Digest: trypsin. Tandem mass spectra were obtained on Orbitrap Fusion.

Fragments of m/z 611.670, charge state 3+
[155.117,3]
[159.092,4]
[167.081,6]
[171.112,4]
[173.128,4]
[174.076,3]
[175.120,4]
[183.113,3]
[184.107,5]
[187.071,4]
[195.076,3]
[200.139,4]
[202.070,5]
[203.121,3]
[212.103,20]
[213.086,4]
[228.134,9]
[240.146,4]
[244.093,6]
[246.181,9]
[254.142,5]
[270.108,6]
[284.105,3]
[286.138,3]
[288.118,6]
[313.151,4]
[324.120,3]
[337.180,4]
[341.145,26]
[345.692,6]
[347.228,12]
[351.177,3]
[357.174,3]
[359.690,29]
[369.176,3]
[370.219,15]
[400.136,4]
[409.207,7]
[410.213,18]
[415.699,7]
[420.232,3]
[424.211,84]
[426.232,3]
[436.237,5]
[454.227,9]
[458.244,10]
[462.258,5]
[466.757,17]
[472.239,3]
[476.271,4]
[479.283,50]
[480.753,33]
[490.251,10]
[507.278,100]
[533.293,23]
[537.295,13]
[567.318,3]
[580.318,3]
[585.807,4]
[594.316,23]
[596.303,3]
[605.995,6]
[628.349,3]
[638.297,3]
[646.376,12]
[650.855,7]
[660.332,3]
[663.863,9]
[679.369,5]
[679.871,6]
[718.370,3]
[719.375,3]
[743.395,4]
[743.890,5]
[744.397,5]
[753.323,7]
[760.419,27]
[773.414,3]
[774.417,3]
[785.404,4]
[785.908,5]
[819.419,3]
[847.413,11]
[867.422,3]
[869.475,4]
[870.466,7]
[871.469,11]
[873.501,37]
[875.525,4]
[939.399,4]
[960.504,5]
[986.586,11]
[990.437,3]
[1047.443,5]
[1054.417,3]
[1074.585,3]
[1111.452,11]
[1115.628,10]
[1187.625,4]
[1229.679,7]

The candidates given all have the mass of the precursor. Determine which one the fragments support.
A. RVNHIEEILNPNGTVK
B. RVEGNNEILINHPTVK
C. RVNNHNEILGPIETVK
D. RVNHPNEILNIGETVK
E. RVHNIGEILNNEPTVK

Final answer: D, RVNHPNEILNIGETVK. Matches (b and y ions) = 7 for A, 3 for B, 6 for C, 26 for D and 6 for E.

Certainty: 99%
Labelled peaks: 246.18 y2, 347.23 y3, 476.27 y4, 533.29 y5, 646.38 y6, 760.42 y7, 873.50 y8, 986.59 y9, 1115.63 y10, 1229.68 y11, 663.86 y12++, 370.22 b3, 507.28 b4, 254.14 b4++, 718.37 b6, 359.69 b6++, 847.41 b7, 424.21 b7++, 960.50 b8, 480.75 b8++, 537.30 b9++, 1187.63 b10, 594.32 b10++, 650.86 b11++, 679.37 b12++, 743.89 b13++, 743.40 y7-NH3, 490.25 b4-NH3, 351.18 b6-NH3++, 415.70 b7-NH3++, 472.24 b8-NH3++, 585.81 b10-NH3++, 785.40 b14-H2O++, 479.28 a4, 819.42 a7, 606.00 prec-NH3+++, 171.11 internal IG, 184.11 internal PN-CO, 187.07 internal GE, 200.14 internal LN-CO, 212.10 internal PN, 228.13 internal LN, 244.09 internal NE, 270.11 internal GET-H2O, 288.12 internal GET, 341.15 internal PNE, 357.17 internal NEI, 454.23 internal PNEI, 679.87 b12++ 13C, 744.40 b13++ 13C, 785.91 b14-H2O++ 13C